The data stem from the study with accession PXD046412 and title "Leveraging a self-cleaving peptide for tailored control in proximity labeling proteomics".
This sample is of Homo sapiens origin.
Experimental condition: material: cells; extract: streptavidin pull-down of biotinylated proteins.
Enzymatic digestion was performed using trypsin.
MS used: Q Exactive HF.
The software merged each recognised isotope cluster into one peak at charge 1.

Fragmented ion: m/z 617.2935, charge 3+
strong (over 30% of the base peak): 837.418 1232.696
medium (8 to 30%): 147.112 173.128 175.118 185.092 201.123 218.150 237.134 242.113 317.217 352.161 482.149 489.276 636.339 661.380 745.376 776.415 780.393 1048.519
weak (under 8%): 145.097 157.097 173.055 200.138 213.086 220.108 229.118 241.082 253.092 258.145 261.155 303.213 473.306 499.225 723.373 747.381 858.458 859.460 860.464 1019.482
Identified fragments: 147.112 [y1], 218.150 [y2], 317.217 [y3], 473.306 [y5], 661.380 [y7], 776.415 [y8], 1019.482 [y11], 200.138 [y2-H2O], 201.123 [y2-NH3], 241.082 [b2-H2O]
Match: EEDGSLSLDGADSTGVVAK (very likely)
Chemical formula: C75H124N20O34; Monoisotopic mass: 1848.8589 Da; Precursor mass error: -0.1 ppm; Explained intensity: 21%; Source protein: Transcription intermediary factor 1-beta (TRIM28, Q13263); Protein positions: 677-695
Likely interfering peptide: VHDFPSGNGTGGSFSLNR (3+, m/z 616.96): 175.118 [y1], 237.134 [b2], 352.161 [b3], 489.276 [y4], 499.225 [b4], 723.373 [y6], 780.393 [y7], 837.418 [y8]